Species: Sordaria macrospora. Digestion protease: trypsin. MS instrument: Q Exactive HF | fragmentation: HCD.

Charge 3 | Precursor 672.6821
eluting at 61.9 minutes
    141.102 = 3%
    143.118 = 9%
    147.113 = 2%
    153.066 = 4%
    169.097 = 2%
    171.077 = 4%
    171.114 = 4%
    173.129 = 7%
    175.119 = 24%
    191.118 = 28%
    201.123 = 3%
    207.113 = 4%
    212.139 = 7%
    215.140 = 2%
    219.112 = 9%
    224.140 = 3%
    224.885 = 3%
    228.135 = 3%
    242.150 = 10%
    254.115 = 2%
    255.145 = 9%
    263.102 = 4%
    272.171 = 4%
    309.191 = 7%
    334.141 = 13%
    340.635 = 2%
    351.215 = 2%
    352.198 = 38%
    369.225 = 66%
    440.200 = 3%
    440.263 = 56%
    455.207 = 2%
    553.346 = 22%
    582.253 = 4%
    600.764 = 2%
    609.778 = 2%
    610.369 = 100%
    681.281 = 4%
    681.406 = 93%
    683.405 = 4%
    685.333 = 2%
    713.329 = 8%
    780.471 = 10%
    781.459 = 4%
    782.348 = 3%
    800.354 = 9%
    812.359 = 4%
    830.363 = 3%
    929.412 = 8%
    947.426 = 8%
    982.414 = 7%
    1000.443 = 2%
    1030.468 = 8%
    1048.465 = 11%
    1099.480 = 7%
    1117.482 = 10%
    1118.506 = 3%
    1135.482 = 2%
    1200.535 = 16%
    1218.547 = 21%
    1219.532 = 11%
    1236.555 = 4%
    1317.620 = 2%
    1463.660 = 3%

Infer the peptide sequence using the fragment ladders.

A precursor at m/z 672.6821 with charge 3+ means a neutral mass of 2015.024 Da.

y series, C-terminal residue first, counted from water plus a proton (19.018):
y1 175.119: +156.101 = R
y2 272.171: +97.052 = P
y3 369.225: +97.054 = P
y4 440.263: +71.038 = A
y5 553.346: +113.083 = L/I
y6 610.369: +57.023 = G
y7 681.406: +71.037 = A
y8 780.471: +99.065 = V
Final y -> MH+: 1235.56 = an unread stretch

Reading from the N-terminal end, the b series starts at a proton (1.007):
b2 219.112: +218.105 = a gap that may be A + F (this step gives no order)
b3 334.141: +115.029 = D
b(n) 713.329: +379.188 = an unread stretch
b(n) 800.354: +87.025 = S
b(n) 947.426: +147.072 = F
b(n) 1048.465: +101.039 = T
b(n) 1236.555: +188.090 = a gap that may be S + T (this step gives no order)

That gives <218.105>D<379.188>SFT<188.090>VAGLAPPR; these steps do not settle the rest. Leu and Ile weigh the same, so both are written L.

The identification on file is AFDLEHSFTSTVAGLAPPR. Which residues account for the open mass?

Gap 218.105 -> AF (218.106)
Gap 379.188 -> LEH (379.186)
Gap 188.090 -> ST (188.080)
Its calculated mass is 2015.011 Da, and the precursor gives 2015.024.

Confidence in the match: 99%
Annotation: [(610.369, "y6"), (681.406, "y7"), (369.225, "y3"), (440.263, "y4"), (352.198, "y3-NH3"), (191.118, "a2"), (175.119, "y1"), (553.346, "y5"), (1218.547, "b11-H2O"), (334.141, "b3"), (1048.465, "b9"), (780.471, "y8"), (242.150, "internal AGL"), (1117.482, "b10-H2O"), (800.354, "b7"), (255.145, "y2-NH3"), (143.118, "internal VA-CO"), (219.112, "b2"), (1030.468, "b9-H2O"), (713.329, "b6"), (947.426, "b8"), (929.412, "b8-H2O"), (173.129, "internal TV-CO"), (272.171, "y2"), (263.102, "internal FD"), (1236.555, "b11"), (171.114, "internal VA"), (201.123, "internal TV"), (1463.660, "b14"), (228.135, "internal VAG"), (782.348, "b7-H2O"), (141.102, "internal AP-CO"), (1317.620, "b12-H2O"), (685.333, "a6"), (169.097, "internal AP"), (351.215, "y3-H2O"), (609.778, "b11-H2O++")]